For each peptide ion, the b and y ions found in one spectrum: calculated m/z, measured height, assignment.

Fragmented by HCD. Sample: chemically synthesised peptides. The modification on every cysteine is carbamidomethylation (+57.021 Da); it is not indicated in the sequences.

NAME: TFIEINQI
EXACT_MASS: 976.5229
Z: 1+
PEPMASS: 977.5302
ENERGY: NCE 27
249.12 ... 37 b2
260.16 ... 14 y2
362.21 ... 32 b3
374.20 ... 25 y3
487.29 ... 12 y4
491.25 ... 100 b4
604.33 ... 33 b5
616.33 ... 7 y5
718.38 ... 15 b6
729.41 ... 4 y6
846.44 ... 24 b7

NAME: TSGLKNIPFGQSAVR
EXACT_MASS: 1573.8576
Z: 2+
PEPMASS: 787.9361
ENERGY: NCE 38
175.12 ... 13 y1
189.09 ... 4 b2
246.11 ... 20 b3
274.19 ... 1 y2
345.22 ... 2 y3
359.19 ... 6 b4
432.26 ... 4 y4
487.29 ... 3 b5
601.33 ... 13 b6
608.84 ... 1 y11++
617.34 ... 6 y6
714.41 ... 5 b7
764.40 ... 5 y7
861.46 ... 100 y8
974.54 ... 18 y9
1088.58 ... 26 y10
1216.68 ... 8 y11
1386.79 ... 1 y13

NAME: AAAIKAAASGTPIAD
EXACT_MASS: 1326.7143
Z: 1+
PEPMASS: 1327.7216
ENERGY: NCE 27
214.12 ... 10 b3
327.20 ... 19 b4
415.22 ... 15 y4
455.30 ... 9 b5
526.33 ... 26 b6
597.37 ... 30 b7
668.41 ... 40 b8
731.36 ... 4 y8
755.44 ... 27 b9
812.46 ... 11 b10
873.43 ... 5 y10
913.51 ... 100 b11
1001.53 ... 13 y11
1123.65 ... 18 b13
1194.68 ... 29 b14

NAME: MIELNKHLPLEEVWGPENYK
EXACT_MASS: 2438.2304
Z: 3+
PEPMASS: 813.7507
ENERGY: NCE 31
147.11 ... 28 y1
245.13 ... 44 b2
310.18 ... 13 y2
374.17 ... 26 b3
424.22 ... 17 y3
433.73 ... 9 b7++
447.21 ... 11 y7++
650.31 ... 45 y5
659.86 ... 12 b11++
707.34 ... 97 y6
724.38 ... 30 b12++
729.40 ... 11 b6
773.92 ... 23 b13++
787.40 ... 14 y13++
893.42 ... 100 y7
979.54 ... 55 b8
992.48 ... 22 y8
1098.06 ... 14 y18++
1121.53 ... 26 y9
1154.60 ... 12 y19++
1250.57 ... 18 y10
1460.71 ... 22 y12

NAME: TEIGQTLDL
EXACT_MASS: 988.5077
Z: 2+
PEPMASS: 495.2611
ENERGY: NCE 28
132.10 ... 100 y1
231.10 ... 28 b2
247.13 ... 77 y2
344.18 ... 8 b3
401.20 ... 9 b4
529.26 ... 13 b5
630.31 ... 25 b6
646.34 ... 11 y6
743.39 ... 13 b7